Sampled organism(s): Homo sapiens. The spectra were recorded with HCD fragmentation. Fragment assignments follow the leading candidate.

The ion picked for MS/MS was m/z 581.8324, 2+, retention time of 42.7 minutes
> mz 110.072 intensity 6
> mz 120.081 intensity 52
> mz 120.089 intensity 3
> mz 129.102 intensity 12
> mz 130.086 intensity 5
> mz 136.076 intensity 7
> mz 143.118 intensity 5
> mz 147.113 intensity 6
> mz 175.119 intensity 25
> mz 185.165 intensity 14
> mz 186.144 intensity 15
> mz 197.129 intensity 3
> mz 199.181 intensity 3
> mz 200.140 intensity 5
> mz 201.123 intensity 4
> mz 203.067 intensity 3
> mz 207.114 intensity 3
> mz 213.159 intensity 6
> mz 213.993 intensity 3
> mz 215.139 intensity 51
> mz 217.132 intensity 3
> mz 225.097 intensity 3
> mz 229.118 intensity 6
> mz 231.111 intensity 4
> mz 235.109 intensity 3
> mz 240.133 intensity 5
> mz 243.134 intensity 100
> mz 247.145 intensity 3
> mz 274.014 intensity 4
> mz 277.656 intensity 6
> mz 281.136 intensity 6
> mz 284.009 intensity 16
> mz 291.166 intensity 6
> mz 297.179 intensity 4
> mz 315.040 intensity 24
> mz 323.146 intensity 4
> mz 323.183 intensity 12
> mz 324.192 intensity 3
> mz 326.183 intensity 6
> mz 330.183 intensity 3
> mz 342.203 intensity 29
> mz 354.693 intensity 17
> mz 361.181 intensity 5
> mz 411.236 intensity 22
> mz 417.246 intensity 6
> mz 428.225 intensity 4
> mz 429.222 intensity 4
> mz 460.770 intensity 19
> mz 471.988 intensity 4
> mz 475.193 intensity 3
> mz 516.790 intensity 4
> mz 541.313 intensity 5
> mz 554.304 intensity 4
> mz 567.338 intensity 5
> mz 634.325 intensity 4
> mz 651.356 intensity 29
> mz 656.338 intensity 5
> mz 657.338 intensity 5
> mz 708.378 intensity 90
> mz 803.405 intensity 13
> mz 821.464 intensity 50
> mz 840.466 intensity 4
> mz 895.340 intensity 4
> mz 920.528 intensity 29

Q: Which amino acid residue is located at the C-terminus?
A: Residue: arginine (R).

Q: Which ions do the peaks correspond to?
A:
* 175.119 = y1
* 417.246 = y3
* 554.304 = y4
* 651.356 = y5
* 326.183 = y5++
* 708.378 = y6
* 354.693 = y6++
* 821.464 = y7
* 411.236 = y7++
* 920.528 = y8
* 460.770 = y8++
* 243.134 = b2
* 342.203 = b3
* 634.325 = y5-NH3
* 324.192 = b3-H2O
* 215.139 = a2
* 185.165 = VL-CO internal
* 201.123 = EV-CO internal
* 213.159 = VL internal
* 229.118 = EV internal
* 110.072 = H immonium

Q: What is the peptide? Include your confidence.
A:
1. LEVLGPHLER (prob. 0.99)

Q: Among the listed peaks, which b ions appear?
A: b2 and b3.

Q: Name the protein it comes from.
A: Torsin-3A (TOR3A, Q9H497), residues 245 to 254.